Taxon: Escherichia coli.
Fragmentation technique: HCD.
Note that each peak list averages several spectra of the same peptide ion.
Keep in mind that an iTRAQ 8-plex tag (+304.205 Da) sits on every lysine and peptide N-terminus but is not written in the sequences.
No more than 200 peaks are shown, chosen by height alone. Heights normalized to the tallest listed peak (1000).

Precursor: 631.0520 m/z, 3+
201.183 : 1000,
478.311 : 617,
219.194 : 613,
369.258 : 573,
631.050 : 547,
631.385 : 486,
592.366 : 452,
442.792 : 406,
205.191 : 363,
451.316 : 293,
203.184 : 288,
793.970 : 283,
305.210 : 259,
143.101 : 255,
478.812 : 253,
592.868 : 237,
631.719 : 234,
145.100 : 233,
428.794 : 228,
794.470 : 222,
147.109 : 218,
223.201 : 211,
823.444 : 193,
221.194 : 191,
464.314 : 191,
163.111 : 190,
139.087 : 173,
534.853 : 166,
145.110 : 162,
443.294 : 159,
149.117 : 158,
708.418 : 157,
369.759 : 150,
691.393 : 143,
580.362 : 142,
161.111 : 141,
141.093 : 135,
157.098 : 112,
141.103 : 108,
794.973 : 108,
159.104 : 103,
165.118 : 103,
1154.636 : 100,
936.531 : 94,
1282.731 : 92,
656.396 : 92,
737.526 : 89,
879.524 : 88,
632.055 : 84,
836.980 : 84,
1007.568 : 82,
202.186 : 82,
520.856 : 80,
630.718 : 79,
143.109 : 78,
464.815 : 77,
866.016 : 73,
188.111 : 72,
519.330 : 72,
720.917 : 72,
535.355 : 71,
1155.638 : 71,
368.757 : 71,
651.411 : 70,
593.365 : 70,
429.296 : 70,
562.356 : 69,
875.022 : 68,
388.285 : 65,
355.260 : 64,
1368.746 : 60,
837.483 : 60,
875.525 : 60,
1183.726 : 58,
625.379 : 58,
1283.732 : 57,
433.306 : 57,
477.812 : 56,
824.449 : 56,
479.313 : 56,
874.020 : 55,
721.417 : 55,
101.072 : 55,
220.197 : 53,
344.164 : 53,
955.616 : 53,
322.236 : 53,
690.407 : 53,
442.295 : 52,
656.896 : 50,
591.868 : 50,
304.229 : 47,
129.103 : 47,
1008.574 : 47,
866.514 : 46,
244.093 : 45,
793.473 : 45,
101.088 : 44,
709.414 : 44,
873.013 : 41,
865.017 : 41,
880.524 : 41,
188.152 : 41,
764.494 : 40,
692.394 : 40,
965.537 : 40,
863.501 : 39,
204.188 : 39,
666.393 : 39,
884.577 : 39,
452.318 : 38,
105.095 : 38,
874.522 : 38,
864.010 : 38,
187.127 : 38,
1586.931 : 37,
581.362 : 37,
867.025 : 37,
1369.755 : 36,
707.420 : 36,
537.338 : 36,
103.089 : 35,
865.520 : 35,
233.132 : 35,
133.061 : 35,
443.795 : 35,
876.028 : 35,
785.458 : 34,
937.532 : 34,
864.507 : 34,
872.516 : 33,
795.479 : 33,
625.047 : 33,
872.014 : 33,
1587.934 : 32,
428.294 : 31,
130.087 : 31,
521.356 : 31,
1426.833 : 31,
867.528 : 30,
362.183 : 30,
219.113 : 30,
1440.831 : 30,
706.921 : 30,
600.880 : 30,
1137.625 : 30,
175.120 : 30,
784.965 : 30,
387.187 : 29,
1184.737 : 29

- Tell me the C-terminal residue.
  It is lysine (K).

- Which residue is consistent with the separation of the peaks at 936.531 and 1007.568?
  That is a gap of 71.037, so it matches alanine (A) (residue mass 71.037).

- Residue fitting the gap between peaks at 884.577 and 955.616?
  The residue matching the gap of 71.039 is alanine (A), residue mass 71.037.

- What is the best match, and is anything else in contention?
  KFAIDQEK
Confidence: 99%
Other candidates: none in contention

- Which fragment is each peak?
  101.072 = imm Q; 305.210 = tag ion; 369.258 = b1++; 369.759 = b1++ iso1; 433.306 = y1-H2O; 442.792 = b2++; 443.294 = b2++ iso1; 443.795 = b2++ iso2; 451.316 = y1; 452.318 = y1 iso1; 478.311 = b3++; 478.812 = b3++ iso1; 479.313 = b3++ iso2; 534.853 = b4++; 535.355 = b4++ iso1; 562.356 = y2-H2O; 580.362 = y2; 581.362 = y2 iso1; 592.366 = b5++; 592.868 = b5++ iso1; 593.365 = b5++ iso2; 625.047 = precursor-H2O+++; 625.379 = precursor-NH3+++; 631.050 = precursor+++; 631.385 = precursor+++ iso1; 631.719 = precursor+++ iso2; 632.055 = precursor+++ iso3; 656.396 = b6++; 656.896 = b6++ iso1; 690.407 = y3-H2O; 691.393 = y3-NH3; 692.394 = y3-NH3 iso1; 708.418 = y3; 709.414 = y3 iso1; 720.917 = b7++; 721.417 = b7++ iso1; 823.444 = y4; 824.449 = y4 iso1; 884.577 = b2; 936.531 = y5; 937.532 = y5 iso1; 955.616 = b3; 1007.568 = y6; 1008.574 = y6 iso1; 1154.636 = y7; 1155.638 = y7 iso1; 1183.726 = b5; 1184.737 = b5 iso1; 1440.831 = b7

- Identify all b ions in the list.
  b1, b2, b3, b4, b5, b6 and b7.

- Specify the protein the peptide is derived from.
  Transaldolase B (talB, P0A870), residues 301 to 308.

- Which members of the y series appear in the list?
  y1, y2, y3, y4, y5, y6 and y7.